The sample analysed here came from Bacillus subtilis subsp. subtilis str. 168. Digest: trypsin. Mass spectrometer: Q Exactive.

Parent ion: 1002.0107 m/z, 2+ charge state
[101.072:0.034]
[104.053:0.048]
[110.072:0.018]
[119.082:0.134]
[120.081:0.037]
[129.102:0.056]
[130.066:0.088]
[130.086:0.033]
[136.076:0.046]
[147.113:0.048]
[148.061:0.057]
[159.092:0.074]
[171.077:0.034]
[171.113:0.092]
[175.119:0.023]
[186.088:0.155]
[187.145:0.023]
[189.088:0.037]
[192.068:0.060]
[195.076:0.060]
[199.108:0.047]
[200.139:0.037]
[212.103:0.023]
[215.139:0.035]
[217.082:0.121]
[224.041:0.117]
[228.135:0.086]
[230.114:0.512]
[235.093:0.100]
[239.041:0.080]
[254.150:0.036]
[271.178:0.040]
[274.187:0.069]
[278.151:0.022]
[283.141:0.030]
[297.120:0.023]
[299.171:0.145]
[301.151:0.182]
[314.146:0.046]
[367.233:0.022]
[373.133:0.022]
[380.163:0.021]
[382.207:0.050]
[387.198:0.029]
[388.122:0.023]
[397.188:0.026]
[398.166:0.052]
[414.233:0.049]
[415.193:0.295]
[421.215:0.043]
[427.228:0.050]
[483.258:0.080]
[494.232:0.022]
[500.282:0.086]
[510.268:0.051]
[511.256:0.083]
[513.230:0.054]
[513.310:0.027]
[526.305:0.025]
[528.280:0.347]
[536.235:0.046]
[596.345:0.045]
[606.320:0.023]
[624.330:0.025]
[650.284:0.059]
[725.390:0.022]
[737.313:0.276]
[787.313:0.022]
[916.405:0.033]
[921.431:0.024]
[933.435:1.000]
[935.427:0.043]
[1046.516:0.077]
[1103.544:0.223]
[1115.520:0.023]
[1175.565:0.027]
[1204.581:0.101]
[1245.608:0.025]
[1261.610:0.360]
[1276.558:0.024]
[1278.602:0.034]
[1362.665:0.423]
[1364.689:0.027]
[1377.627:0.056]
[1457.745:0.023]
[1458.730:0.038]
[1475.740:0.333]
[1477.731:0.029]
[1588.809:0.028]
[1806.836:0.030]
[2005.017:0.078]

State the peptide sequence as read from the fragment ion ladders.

Precursor (2+) at m/z 1002.0107: neutral mass 2002.007 Da.

y series, C-terminal residue first, counted from water plus a proton (19.018):
y1 147.113: +128.095 = K
y2 278.151: +131.038 = M
y3 421.215: +143.064 = E(+14.02)
y4 536.235: +115.020 = D
y5 650.284: +114.049 = N
y6 737.313: +87.029 = S
y8 933.435: +196.122 = a gap that could be P + V
y9 1046.516: +113.081 = L/I
y10 1103.544: +57.028 = G
y11 1204.581: +101.037 = T
y12 1261.610: +57.029 = G
y13 1362.665: +101.055 = T
y14 1475.740: +113.075 = L/I
y15 1588.809: +113.069 = L/I
Going from the last y ion to the whole peptide (MH+): 414.21 = residues left unassigned

The b ladder begins at 1.007 (a proton) and is read from the N-terminus:
b2 230.114: +229.107 = a gap that could be Q + T
b3 301.151: +71.037 = A
b4 415.193: +114.042 = N
b5 528.280: +113.087 = L/I

Combined: <gap 229.107>ANLLTGTGL<gap 196.122>SNDE(+14.02)MK. These steps give only the mass of each gap. L stands for leucine or isoleucine, which have the same mass.

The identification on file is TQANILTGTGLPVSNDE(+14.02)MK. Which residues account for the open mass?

229.107: TQ, 229.106 by calculation
196.122: PV, 196.121 by calculation
Total: 2002.004 Da calculated, 2002.007 Da from the precursor.

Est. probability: 85%
Explained peaks: y1 at 147.113; y2 at 278.151; y3 at 421.215; y4 at 536.235; y5 at 650.284; y6 at 737.313; y8 at 933.435; y9 at 1046.516; y10 at 1103.544; y11 at 1204.581; y12 at 1261.610; y13 at 1362.665; y14 at 1475.740; y15 at 1588.809; b2 at 230.114; b3 at 301.151; b4 at 415.193; b5 at 528.280; y1-18 at 129.102; y1-17 at 130.086; y8-17 at 916.405; y14-18 at 1457.745; y14-17 at 1458.730; b2-18 at 212.103; b3-18 at 283.141; b4-18 at 397.188; b4-17 at 398.166; b5-18 at 510.268; b5-17 at 511.256; b6-17 at 624.330; b7-17 at 725.390; a4 at 387.198; a5 at 500.282; internal GL at 171.113; internal AN at 186.088; internal LT-28 at 187.145; internal NI-28 at 200.139; internal LT at 215.139; internal NI at 228.135; internal ANI at 299.171; internal QAN at 314.146; internal GLPV at 367.233; internal NDE(+14.02) at 373.133; internal QANI at 427.228; internal PVSND at 513.230; Q immonium at 101.072; M immonium at 104.053